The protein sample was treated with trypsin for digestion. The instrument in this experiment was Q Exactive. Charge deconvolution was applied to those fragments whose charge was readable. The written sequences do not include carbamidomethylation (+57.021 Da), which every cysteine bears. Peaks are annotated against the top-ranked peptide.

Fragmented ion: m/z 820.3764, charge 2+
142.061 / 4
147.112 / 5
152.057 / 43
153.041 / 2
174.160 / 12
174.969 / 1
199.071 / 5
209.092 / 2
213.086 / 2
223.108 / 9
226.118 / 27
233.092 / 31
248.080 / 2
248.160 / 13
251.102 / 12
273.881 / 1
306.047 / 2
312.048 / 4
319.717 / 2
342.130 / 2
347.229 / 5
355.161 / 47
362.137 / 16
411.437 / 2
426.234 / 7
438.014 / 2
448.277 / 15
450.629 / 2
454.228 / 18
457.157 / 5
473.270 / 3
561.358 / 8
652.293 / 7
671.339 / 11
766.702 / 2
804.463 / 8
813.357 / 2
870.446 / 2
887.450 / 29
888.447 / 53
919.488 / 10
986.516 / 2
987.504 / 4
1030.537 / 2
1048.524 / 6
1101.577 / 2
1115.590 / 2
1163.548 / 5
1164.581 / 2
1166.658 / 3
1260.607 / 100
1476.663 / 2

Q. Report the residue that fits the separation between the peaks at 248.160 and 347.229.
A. The interval measures 99.069 and matches valine (V), residue mass 99.068.

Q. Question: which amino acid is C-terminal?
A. It is lysine (K).

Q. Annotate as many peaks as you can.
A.
* 147.112 = y1
* 248.160 = y2
* 347.229 = y3
* 448.277 = y4
* 561.358 = y5
* 804.463 = y7
* 919.488 = y8
* 1048.524 = y9
* 1163.548 = y10
* 1260.607 = y11
* 1476.663 = y13
* 251.102 = b2
* 233.092 = b2-18
* 362.137 = b3-18
* 223.108 = a2
* 213.086 = internal-PD
* 342.130 = internal-EPD
* 457.157 = internal-PDED

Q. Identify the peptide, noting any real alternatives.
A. YSEPDEDGWITVTK
Confidence: 0.99

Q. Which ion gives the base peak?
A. The peak at m/z 1260.607 belongs to y11, i.e. the last 11 residues (PDEDGWITVTK), charge 1+.

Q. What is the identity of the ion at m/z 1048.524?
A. The signal at m/z 1048.524 is annotated y9: the last 9 residues (EDGWITVTK), charge 1+.

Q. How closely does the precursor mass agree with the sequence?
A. Referenced to the computed m/z of 820.3779, the error is -1.9 ppm.

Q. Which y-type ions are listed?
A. y1, y2, y3, y4, y5, y7, y8, y9, y10, y11 and y13.